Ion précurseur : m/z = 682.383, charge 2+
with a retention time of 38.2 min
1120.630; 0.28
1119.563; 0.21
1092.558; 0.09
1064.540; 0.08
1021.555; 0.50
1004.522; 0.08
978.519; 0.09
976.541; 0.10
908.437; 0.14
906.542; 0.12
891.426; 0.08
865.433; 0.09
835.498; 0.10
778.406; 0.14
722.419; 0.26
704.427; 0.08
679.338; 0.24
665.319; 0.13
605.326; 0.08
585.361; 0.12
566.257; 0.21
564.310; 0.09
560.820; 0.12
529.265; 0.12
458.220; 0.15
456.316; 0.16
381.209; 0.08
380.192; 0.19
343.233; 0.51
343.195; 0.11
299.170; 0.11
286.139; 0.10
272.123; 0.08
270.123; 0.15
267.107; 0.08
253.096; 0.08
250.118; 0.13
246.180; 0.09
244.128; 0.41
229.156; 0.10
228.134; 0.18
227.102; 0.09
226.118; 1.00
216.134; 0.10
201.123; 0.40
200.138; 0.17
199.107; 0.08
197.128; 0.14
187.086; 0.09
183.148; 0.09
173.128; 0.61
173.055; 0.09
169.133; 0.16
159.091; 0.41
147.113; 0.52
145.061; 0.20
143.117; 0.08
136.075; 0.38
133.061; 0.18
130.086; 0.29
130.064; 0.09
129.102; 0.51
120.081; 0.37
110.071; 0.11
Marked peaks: 147.113 y1; 246.180 y2; 343.233 y3; 456.316 y4; 585.361 y5; 722.419 y6; 835.498 y7; 906.542 y8; 1021.555 y9; 1120.630 y10; 560.820 y10++; 145.061 b1; 244.128 b2; 343.195 b3; 458.220 b4; 529.265 b5; 908.437 b8; 129.102 y1-H2O; 130.086 y1-NH3; 229.156 y2-NH3; 1004.522 y9-NH3; 226.118 b2-H2O; 216.134 a2; 169.133 internal PV-CO; 197.128 internal PV; 267.107 internal HE; 286.139 internal VDA; 380.192 internal LHE; 110.071 imm(H)
Candidate: [+43.0058]-TVVDALHEIPVK
Reliability: high, 99%
Mods: carbamylation on the N-terminus
Bond coverage: 11 of 11
Species: Homo sapiens
Observed mass: 1362.751 Da

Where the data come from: The sample was obtained from Homo sapiens. Sample details: material: urine; clinical group: healthy; extract: protein fraction (ultrafiltration retentate, digested); fraction: fraction 3-5; method: LC-MS/MS, Q Exactive. The fragments were produced by HCD.